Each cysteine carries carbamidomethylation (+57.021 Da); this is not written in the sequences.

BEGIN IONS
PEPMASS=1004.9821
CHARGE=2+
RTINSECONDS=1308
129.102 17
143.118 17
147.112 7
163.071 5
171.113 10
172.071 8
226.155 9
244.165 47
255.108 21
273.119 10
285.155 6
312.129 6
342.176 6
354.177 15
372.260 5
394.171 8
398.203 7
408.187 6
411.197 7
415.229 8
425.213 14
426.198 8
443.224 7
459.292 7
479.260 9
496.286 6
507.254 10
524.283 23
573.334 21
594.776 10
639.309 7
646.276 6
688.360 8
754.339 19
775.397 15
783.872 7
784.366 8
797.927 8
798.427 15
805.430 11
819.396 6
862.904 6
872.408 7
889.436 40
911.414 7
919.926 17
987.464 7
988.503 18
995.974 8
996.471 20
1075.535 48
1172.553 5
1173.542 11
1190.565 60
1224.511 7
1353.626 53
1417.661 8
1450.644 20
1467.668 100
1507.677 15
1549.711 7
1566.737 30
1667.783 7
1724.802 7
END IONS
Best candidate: GINGTVNYDSVNSDNSKPK
Reliability: almost certain
Modifications: none | Molecular formula: C83H133N25O33 | Theoretical neutral mass: 2007.9498 Da | Precursor mass error: -0.1 ppm | Bond coverage: 17 of 18 | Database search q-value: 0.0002 | From protein: Leiomodin-2 (LMOD2, Q6P5Q4) | Position in protein: 146-164 | Order not shown by the fragments: G1-I2
Labelled peaks: 129.102 [y1-H2O+]; 143.118 [a2+]; 147.112 [y1+]; 171.113 [b2+]; 172.071 [NG internal]; 226.155 [y2-H2O+]; 244.165 [y2+]; 255.108 [NGT-H2O internal]; 273.119 [NGT internal]; 285.155 [b3+]; 342.176 [b4+]; 372.260 [y3+]; 415.229 [a5+]; 425.213 [b5-H2O+]; 426.198 [b5-NH3+]; 443.224 [b5+]; 459.292 [y4+]; 524.283 [b6-H2O+]; 573.334 [y5+]; 639.309 [b7-NH3+]; 688.360 [y6+]; 775.397 [y7+]; 783.872 [y14++]; 819.396 [b8+]; 862.904 [y16++]; 872.408 [y8-NH3+]; 889.436 [y8+]; 911.414 [y17-NH3++]; 919.926 [y17++]; 988.503 [y9+]; 995.974 [precursor-H2O++]; 996.471 [precursor-NH3++]; 1075.535 [y10+]; 1172.553 [y11-H2O+]; 1173.542 [y11-NH3+]; 1190.565 [y11+]; 1353.626 [y12+]; 1450.644 [y13-NH3+]; 1467.668 [y13+]; 1549.711 [y14-NH3+]; 1566.737 [y14+]; 1667.783 [y15+]; 1724.802 [y16+]

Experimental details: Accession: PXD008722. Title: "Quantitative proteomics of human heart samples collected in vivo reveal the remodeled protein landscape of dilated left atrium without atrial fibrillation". The sample was obtained from Homo sapiens. The sample: material: right atrium biopsy; clinical group: mitral valve regurgitation; fraction: 1. Protein digestion was performed with trypsin. Spectra were recorded on Q Exactive using HCD fragmentation.